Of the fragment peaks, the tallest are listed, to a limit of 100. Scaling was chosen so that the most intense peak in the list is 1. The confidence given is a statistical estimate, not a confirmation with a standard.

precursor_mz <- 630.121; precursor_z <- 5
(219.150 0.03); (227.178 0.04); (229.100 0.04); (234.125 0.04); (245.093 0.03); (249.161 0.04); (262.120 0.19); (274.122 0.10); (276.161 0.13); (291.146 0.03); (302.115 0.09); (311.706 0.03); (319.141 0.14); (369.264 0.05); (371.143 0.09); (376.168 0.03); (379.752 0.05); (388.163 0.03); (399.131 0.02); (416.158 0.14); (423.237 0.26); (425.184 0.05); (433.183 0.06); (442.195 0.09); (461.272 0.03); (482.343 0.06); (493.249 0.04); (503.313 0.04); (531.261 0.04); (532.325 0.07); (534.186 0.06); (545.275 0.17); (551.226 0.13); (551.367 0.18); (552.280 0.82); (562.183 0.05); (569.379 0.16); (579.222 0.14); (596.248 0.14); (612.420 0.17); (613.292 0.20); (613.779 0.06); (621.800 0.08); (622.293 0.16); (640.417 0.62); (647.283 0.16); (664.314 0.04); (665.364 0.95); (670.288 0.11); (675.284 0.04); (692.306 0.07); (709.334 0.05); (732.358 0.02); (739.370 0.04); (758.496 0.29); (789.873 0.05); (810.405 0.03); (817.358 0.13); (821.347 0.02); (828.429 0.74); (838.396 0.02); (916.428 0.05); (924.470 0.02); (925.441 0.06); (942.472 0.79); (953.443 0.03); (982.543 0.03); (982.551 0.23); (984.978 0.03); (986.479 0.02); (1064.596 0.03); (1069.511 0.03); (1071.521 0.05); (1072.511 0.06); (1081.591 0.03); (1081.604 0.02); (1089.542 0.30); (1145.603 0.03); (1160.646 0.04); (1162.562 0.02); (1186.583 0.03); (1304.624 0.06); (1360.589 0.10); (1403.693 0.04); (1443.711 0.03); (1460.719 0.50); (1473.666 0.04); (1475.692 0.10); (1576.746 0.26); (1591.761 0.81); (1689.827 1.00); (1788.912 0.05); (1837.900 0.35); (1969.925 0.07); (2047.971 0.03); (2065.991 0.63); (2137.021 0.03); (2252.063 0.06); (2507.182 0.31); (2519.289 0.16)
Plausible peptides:
#1 RVIISAPSADAPMFVMGVNHEK[Carbamidomethyl]YDNSLK [0.70]
#2 RVIISAPSADAPMFVMGVNH[Carbamidomethyl]EKYDNSLK [0.15]
#3 other [0.15]
The peaks do not settle the modification site.
Source protein: Glyceraldehyde-3-phosphate dehydrogenase (GAPDH, P04406) | Protein's organism: Homo sapiens | Observed mass: 3145.569 Da
Annotated peaks (first sequence):
| m/z | ion |
|---|---|
| 311.706 | b6-H2O^2 |
| 369.264 | b3 |
| 376.168 | PMF internal |
| 442.195 | PSADA internal |
| 461.272 | y4 |
| 482.343 | b4 |
| 531.261 | y13^3 |
| 551.367 | b5-H2O |
| 569.379 | b5 |
| 612.420 | a6 |
| 613.292 | y15^3 |
| 640.417 | b6 |
| 739.370 | y6 |
| 924.470 | y7 |
| 984.978 | y16^2 |
| 1081.604 | b11 |
| 1160.646 | b12-H2O |
| 1304.624 | y10 |
| 1403.693 | y11 |
| 1443.711 | y12-NH3 |
| 1460.719 | y12 |
| 1591.761 | y13 |
| 1837.900 | y15 |
| 2047.971 | y17-H2O |
| 2065.991 | y17 |
| 2137.021 | y18 |
| 2252.063 | y19 |
| 2507.182 | y22 |

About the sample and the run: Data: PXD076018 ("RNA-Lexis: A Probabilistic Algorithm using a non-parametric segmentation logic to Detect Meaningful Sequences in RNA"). The sample was taken from Homo sapiens. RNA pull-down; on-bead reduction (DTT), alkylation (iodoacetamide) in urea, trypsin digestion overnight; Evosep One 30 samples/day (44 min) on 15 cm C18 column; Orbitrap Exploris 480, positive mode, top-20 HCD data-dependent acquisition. Peptides were generated by digestion with trypsin. Mass spectrometer used: Orbitrap Exploris 480. Peaks come from MaxQuant's processed lists, in which most multiply charged fragments are given as 1+.